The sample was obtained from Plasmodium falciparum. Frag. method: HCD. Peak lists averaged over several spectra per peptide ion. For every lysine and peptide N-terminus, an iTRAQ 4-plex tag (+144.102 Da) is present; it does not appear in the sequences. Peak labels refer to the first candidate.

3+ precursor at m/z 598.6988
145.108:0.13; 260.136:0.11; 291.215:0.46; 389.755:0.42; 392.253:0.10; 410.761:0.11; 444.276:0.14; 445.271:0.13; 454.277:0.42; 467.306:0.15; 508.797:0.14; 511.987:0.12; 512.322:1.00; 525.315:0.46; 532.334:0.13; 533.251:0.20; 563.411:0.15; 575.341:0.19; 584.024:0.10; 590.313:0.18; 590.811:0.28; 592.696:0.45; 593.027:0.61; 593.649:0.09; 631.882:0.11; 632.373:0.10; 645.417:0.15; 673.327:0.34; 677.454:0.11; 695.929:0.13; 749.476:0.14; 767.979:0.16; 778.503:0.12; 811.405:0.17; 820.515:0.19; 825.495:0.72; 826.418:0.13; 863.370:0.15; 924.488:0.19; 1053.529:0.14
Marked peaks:
145.11 cleaved tag
260.14 b1
291.22 y1
389.76 y4(2+)
444.28 b5(2+)
445.27 y5-H2O(2+)
454.28 y5(2+)
508.80 b6(2+)
512.32 y9(3+)
532.33 b2
563.41 y2
575.34 y7(2+)
592.70 p-H2O(3+)
593.03 p-NH3(3+)
631.88 y8(2+)
632.37 y8(2+) M+1
645.42 b3
677.45 y3
767.98 y9(2+)
778.50 y4
What it could be:
1) DKIIEETNKK (prob. 99%)
Mods: only the fixed ones
Molecular formula: C68[13C]12H140N18[15N]4O23
Calculated monoisotopic mass: 1793.0746 Da
Explained intensity: 56%
Stretches of unproven order: I4-E5